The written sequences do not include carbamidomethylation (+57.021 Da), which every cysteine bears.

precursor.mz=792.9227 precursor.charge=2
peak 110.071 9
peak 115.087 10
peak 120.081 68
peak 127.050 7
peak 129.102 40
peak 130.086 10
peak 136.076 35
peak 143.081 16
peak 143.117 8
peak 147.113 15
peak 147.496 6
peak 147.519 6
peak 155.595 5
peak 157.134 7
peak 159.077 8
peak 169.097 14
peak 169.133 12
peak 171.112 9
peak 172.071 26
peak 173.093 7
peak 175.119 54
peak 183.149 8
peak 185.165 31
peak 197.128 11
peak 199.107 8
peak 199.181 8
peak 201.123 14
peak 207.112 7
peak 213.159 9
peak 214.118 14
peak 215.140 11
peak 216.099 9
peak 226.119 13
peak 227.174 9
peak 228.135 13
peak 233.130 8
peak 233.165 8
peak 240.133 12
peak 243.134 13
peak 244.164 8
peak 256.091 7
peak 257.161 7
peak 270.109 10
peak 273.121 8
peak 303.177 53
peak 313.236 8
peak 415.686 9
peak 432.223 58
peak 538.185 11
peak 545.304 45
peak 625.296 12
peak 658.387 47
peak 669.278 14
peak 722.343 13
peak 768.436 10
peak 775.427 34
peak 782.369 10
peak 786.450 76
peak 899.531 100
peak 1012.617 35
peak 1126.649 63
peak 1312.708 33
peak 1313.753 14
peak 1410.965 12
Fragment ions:
  159.077 TG internal
  172.071 b2
  175.119 y1
  199.181 LL-CO internal
  215.140 LE-CO internal
  216.099 NT internal
  227.174 LL internal
  228.135 NL internal
  243.134 LE internal
  256.091 b3-NH3
  273.121 b3
  303.177 y2
  432.223 y3
  545.304 y4
  658.387 y5
  669.278 b7-NH3
  768.436 y6-H2O
  782.369 b8-NH3
  786.450 y6
  899.531 y7
  1012.617 y8
  1126.649 y9
  1312.708 y11
Candidate peptides: {"GNTGENLLQLLEQR": "confident, 99%"}
Mods: none; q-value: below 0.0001; Observed mass: 1583.831 Da; Order not shown by the fragments: G1-N2, G4-E5

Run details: Peptides were generated by digestion with trypsin. For these measurements the instrument was Q Exactive.